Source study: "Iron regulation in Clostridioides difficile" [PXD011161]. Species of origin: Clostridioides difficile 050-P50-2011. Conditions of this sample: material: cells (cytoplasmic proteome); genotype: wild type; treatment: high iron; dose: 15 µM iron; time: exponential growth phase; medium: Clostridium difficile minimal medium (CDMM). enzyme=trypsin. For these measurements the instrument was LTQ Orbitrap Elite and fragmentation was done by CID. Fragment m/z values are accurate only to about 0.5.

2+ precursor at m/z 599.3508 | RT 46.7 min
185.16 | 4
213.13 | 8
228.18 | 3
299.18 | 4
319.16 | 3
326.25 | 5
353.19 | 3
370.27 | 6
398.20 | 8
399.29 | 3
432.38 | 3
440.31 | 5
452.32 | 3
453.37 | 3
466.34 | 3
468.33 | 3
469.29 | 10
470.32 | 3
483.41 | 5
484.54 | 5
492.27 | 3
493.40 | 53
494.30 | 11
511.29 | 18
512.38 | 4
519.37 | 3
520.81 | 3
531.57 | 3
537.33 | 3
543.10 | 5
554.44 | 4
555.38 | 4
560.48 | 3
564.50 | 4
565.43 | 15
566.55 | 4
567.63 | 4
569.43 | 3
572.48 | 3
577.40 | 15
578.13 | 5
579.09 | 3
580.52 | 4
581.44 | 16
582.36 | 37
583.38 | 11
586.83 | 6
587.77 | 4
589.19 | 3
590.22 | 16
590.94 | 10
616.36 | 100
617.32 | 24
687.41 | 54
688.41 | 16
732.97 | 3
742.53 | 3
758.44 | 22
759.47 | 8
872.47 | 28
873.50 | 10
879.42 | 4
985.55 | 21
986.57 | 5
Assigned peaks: a2 = 185.16, b2 = 213.13, y3 = 319.16, b3 = 326.25, y4 = 432.38, b4 = 440.31, a5 = 483.41, y10++ or b5-H2O = 493.40, b5 = 511.29, b5 13C = 512.38, y5 = 519.37, b6-NH3 = 565.43, b6-NH3 13C = 566.55, b6 = 582.36, b6 13C = 583.38, prec-H2O++ = 590.22, y6 = 616.36, y6 13C = 617.32, y7 = 687.41, y7 13C = 688.41, y8 = 758.44, y8 13C = 759.47, y9 = 872.47, y9 13C = 873.50, y10 = 985.55, y10 13C = 986.57
Best match: LVINAAPSISGR
Match confidence: secure
Formula: C52H92N16O16; Calculated mass: 1196.6877 Da; Precursor error: -0.6 ppm; Matched intensity: 72%; Backbone bonds with an ion: 8 of 11; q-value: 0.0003; Neutral mass: 1196.687 Da; Order not fixed by the main ion series: L1-V2, S10-R12